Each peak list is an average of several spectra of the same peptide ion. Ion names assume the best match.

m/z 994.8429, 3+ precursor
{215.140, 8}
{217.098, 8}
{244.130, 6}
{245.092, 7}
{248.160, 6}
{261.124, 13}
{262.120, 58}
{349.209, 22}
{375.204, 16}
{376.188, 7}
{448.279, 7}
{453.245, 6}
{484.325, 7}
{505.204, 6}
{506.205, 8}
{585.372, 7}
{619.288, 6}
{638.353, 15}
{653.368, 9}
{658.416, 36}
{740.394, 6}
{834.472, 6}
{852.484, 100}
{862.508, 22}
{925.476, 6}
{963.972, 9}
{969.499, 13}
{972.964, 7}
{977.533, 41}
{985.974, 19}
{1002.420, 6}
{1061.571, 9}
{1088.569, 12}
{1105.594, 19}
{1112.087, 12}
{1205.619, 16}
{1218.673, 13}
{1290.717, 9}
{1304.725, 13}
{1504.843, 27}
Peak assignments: 248.160 (y2), 349.209 (y3), 375.204 (int FNL), 448.279 (y4), 658.416 (y6), 740.394 (y13 2+), 862.508 (y8), 977.533 (y9), 1088.569 (y10-NH3), 1105.594 (y10), 1218.673 (y11)
Candidate: TGTGTLSIFGHQM(+15.99)RFNLQDGFPLVTTK, highly likely, 90%
Molecular formula: C133H208N36O40S; Monoisotopic mass: 2981.5069 Da; Share of listed intensity explained: 32%; Bond coverage: 9 of 26; From protein: Thymidylate synthase (thyA, P0A884); Position in protein: 22-48; Organism: Escherichia coli

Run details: This sample is of Escherichia coli origin. The method of fragmentation was HCD.